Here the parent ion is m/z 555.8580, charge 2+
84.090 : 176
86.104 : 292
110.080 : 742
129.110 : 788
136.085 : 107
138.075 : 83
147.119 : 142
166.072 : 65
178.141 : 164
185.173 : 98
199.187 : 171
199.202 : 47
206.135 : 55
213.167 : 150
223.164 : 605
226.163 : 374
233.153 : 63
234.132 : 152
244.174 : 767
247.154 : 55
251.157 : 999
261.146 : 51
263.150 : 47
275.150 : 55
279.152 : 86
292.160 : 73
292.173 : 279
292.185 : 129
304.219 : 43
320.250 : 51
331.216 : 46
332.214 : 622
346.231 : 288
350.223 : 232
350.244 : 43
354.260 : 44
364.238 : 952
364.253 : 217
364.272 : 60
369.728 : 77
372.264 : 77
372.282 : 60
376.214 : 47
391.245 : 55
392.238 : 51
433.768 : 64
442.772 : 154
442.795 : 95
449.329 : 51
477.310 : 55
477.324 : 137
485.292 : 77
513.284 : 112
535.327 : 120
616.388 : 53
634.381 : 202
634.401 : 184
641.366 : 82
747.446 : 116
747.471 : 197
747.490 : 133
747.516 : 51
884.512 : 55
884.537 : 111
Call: LIHLVYKPK - 99%
Modifications: none | Theoretical neutral mass: 1109.6961 Da | Error: +4.8 ppm | Share of listed intensity explained: 19% | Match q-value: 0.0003 | Residues whose order the peaks leave open: K7-K9
Annotated peaks:
84.090 : 176 [n/a]
86.104 : 292 [n/a]
110.080 : 742 [n/a]
129.110 : 788 [n/a]
136.085 : 107 [n/a]
138.075 : 83 [n/a]
147.119 : 142 [n/a]
166.072 : 65 [n/a]
178.141 : 164 [n/a]
185.173 : 98 [n/a]
199.187 : 171 [n/a]
199.202 : 47 [n/a]
206.135 : 55 [n/a]
213.167 : 150 [n/a]
223.164 : 605 [n/a]
226.163 : 374 [n/a]
233.153 : 63 [n/a]
234.132 : 152 [n/a]
244.174 : 767 [n/a]
247.154 : 55 [n/a]
251.157 : 999 [n/a]
261.146 : 51 [n/a]
263.150 : 47 [n/a]
275.150 : 55 [n/a]
279.152 : 86 [n/a]
292.160 : 73 [n/a]
292.173 : 279 [n/a]
292.185 : 129 [n/a]
304.219 : 43 [n/a]
320.250 : 51 [n/a]
331.216 : 46 [n/a]
332.214 : 622 [n/a]
346.231 : 288 [b3-H2O]
350.223 : 232 [n/a]
350.244 : 43 [n/a]
354.260 : 44 [n/a]
364.238 : 952 [b3]
364.253 : 217 [n/a]
364.272 : 60 [n/a]
369.728 : 77 [n/a]
372.264 : 77 [y3]
372.282 : 60 [n/a]
376.214 : 47 [n/a]
391.245 : 55 [n/a]
392.238 : 51 [n/a]
433.768 : 64 [n/a]
442.772 : 154 [y7++]
442.795 : 95 [n/a]
449.329 : 51 [a4]
477.310 : 55 [n/a]
477.324 : 137 [b4]
485.292 : 77 [n/a]
513.284 : 112 [n/a]
535.327 : 120 [y4]
616.388 : 53 [n/a]
634.381 : 202 [n/a]
634.401 : 184 [y5]
641.366 : 82 [n/a]
747.446 : 116 [n/a]
747.471 : 197 [y6]
747.490 : 133 [n/a]
747.516 : 51 [n/a]
884.512 : 55 [n/a]
884.537 : 111 [y7]

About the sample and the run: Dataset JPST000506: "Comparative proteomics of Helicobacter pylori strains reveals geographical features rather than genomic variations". Sample details: organism: Helicobacter pylori. The digest was prepared with trypsin.